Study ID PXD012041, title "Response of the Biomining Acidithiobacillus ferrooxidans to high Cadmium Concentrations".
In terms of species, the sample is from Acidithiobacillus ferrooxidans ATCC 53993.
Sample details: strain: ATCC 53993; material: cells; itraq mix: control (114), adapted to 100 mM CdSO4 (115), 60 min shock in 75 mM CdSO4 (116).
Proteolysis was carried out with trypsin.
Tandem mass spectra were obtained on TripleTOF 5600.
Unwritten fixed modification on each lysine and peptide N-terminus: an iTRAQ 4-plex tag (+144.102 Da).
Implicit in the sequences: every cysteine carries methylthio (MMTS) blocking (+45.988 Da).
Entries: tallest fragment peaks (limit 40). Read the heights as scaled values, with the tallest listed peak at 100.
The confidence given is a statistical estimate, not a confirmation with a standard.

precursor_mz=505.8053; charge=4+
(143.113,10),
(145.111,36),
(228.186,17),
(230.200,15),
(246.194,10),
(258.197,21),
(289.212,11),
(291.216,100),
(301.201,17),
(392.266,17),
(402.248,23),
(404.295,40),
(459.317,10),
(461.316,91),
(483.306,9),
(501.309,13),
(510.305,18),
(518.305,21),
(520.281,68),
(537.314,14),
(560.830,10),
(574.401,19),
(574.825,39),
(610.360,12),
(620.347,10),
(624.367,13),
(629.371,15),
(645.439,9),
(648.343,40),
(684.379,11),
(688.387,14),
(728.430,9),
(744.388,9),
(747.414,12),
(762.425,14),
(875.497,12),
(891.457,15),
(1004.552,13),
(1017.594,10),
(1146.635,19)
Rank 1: LFDQVKEVQALGLK
Certainty: 0.99
Modifications: only the fixed ones; Calculated mass: 2019.2094 Da; Matched intensity: 65%; Bonds covered: 12 of 13; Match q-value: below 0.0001; Protein match: 5-methyltetrahydropteroyltriglutamate--homocysteine methyltransferase (metE, B5ELU7); Position in protein: 138-151; Organism: Acidithiobacillus ferrooxidans
Ion assignments:
- y1+, 291.216
- y3+, 461.316
- b3+, 520.281
- y2+, 404.295
- b4+, 648.343
- b7++, 574.825
- int. KE, 402.248
- b1+, 258.197
- y4+, 574.401
- b6++, 510.305
- int. QVKE, 629.371
- a1+, 230.200
- b9++, 688.387
- y8++, 501.309
- b8++, 624.367
- b5+, 747.414
- a4+, 620.347
- y5+, 645.439